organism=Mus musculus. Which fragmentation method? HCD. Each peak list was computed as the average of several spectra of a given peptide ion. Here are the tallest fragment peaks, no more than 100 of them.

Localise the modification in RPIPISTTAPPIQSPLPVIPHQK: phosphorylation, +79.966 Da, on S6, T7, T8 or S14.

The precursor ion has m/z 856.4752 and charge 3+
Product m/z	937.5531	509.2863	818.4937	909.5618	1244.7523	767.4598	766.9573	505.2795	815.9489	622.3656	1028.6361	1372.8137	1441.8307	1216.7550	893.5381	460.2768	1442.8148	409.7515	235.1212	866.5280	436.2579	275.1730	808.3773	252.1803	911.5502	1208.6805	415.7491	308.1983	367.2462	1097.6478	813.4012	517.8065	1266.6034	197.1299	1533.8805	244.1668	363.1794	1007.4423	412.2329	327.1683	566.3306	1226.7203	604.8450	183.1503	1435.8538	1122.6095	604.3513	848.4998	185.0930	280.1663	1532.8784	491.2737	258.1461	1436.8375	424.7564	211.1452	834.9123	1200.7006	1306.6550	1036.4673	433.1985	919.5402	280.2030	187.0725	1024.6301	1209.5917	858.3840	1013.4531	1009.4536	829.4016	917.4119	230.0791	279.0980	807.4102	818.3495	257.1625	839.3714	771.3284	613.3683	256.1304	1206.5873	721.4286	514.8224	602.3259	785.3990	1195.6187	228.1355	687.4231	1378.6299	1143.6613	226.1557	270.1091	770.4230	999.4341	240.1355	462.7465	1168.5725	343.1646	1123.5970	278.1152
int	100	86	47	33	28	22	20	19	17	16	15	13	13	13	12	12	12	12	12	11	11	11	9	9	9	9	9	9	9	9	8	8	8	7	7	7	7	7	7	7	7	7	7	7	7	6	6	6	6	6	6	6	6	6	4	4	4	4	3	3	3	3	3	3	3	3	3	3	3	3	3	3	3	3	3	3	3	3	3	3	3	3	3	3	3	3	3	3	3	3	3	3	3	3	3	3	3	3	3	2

The site turns out to be S14: RPIPISTTAPPIQS(+79.97)PLPVIPHQK. Compatible with y14++ at 815.9489, b9 at 937.5531 and b12 at 1244.7523: S14. Not compatible: T8. The fragment evidence, y14++ at 815.9489, b9 at 937.5531 and b12 at 1244.7523, agrees with S14 but not with T7. Putting the modification on S14 matches y14++ at 815.9489, b9 at 937.5531 and b12 at 1244.7523; putting it on S6 does not.

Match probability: 99%
Interpreted peaks: 183.15 -> internal PI-CO, 197.13 -> internal PV, 211.15 -> internal PI, 235.12 -> internal PH, 257.16 -> y2-H2O, 258.15 -> y2-NH3, 275.17 -> y2, 308.20 -> internal PIP, 363.18 -> internal PHQ, 367.25 -> b3, 409.75 -> y7++, 412.23 -> y3, 424.76 -> b8-H2O++, 436.26 -> internal PPIQ, 460.28 -> b9-H2O++, 491.27 -> y4-H2O, 509.29 -> y4, 514.82 -> y9++, 517.81 -> b10++, 566.33 -> b11++, 613.37 -> y11-H3PO4++, 622.37 -> y5, 721.43 -> y6, 766.96 -> y14-H3PO4++, 767.46 -> y14-H3PO4++ isotope, 770.42 -> b14++, 807.41 -> y14-NH3++, 815.95 -> y14++, 818.49 -> y7, 848.50 -> b8-H2O, 866.53 -> b8, 909.56 -> a9, 919.54 -> b9-H2O, 937.55 -> b9, 1028.64 -> y9, 1097.65 -> y10-H3PO4, 1195.62 -> y10, 1216.76 -> a12, 1226.72 -> b12-H2O, 1244.75 -> b12, 1306.66 -> y11-NH3, 1372.81 -> b13, 1435.85 -> y13-H3PO4, 1436.84 -> y13-H3PO4 isotope, 1441.83 -> b14-H3PO4, 1442.81 -> b14-H3PO4 isotope, 1532.88 -> y14-H3PO4, 1533.88 -> y14-H3PO4 isotope